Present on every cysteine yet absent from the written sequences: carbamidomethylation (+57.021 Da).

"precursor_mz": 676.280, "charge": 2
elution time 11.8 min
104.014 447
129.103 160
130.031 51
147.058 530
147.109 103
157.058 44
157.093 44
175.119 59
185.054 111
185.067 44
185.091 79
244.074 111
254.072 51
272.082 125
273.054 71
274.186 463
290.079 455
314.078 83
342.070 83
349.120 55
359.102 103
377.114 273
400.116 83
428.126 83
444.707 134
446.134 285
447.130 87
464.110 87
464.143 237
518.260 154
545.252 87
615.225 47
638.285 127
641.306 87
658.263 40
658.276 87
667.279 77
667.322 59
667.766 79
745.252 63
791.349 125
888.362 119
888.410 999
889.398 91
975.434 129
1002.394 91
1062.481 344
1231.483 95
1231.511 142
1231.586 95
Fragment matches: no ion series assigned
Rank 1: unidentified
Observed mass: 1350.545 Da

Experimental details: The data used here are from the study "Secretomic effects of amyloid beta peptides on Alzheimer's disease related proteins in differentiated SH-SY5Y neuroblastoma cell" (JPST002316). Sample from Homo sapiens. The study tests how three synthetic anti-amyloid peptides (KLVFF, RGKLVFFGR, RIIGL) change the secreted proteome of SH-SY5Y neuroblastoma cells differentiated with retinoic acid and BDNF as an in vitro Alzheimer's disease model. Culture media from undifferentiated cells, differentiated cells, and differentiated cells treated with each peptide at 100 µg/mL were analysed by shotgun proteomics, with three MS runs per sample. Experimental condition: strain: SH-SY5Y; material: culture medium (secretome); differentiation: retinoic acid and BDNF; dose: 100 µg/mL; medium: DMEM with 10% FBS; method: nanoLC ZenoTOF 7600 DDA. The peptides come from proteins digested with trypsin. The data were collected using HCD fragmentation.